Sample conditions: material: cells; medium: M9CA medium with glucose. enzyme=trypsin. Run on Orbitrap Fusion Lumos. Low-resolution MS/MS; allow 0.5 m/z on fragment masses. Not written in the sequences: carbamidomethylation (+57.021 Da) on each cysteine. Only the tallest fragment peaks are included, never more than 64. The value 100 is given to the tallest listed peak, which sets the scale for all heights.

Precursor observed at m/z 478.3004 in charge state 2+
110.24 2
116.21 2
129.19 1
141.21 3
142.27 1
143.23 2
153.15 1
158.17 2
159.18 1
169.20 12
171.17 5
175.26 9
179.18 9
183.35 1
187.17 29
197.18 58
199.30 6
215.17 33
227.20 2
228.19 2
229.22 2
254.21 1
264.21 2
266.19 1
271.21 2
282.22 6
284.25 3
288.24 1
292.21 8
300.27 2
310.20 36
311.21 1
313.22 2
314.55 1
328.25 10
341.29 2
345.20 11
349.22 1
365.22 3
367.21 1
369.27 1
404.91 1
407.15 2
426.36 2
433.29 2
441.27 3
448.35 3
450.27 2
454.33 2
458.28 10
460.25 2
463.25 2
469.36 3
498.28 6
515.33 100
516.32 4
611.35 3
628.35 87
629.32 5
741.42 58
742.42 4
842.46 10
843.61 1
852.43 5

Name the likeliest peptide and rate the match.
[+42.0106]-ATLLGLGLR
Certainty: probable, 85%

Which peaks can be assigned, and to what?
y5 515.33; y6 628.35; b2-18 197.18; y7 741.42; b3-18 310.20; b2 215.17; a2 187.17; y3 345.20; b3 328.25; y4 458.28; y8 842.46; y1 175.26; y6 iso1 629.32; y7 iso1 742.42; y5 iso1 516.32; prec-18^2 469.36; y1-17 158.17; y8 iso1 843.61

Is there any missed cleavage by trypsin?
No missed sites.